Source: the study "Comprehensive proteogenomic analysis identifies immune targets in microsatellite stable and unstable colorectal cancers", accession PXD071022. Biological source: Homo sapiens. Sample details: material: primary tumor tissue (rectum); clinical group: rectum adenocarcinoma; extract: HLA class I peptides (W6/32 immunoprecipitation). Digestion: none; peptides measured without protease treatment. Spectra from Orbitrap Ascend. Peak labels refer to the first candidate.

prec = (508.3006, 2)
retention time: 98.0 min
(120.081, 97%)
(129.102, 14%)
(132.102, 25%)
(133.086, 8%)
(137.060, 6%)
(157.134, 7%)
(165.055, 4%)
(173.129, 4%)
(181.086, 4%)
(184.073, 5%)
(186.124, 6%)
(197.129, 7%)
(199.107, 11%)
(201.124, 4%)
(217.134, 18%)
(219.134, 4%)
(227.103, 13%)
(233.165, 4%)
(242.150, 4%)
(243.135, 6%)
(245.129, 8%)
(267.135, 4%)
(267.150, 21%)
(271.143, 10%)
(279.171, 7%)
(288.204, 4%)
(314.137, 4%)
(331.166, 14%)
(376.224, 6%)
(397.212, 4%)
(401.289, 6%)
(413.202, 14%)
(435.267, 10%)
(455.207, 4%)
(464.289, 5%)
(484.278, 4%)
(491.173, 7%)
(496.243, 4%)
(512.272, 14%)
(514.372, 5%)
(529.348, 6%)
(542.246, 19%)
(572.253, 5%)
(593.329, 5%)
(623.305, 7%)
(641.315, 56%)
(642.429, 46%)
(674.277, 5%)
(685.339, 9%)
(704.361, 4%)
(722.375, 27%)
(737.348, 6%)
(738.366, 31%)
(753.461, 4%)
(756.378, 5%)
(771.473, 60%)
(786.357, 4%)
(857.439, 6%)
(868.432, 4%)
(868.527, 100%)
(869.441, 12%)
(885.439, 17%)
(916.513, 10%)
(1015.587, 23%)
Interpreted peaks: [(132.102, "y1"), (288.204, "y2"), (401.289, "y3"), (514.372, "y4"), (642.429, "y6"), (771.473, "y7"), (868.527, "y8"), (245.129, "b2"), (753.461, "y7-H2O"), (217.134, "a2"), (199.107, "int. PE-CO"), (227.103, "int. PE"), (242.150, "int. GAL"), (120.081, "imm(F)")]
Best match: FPEGALIRL
Chance of being right: 0.50
Alternatives: FPEGAIIRI (0.50)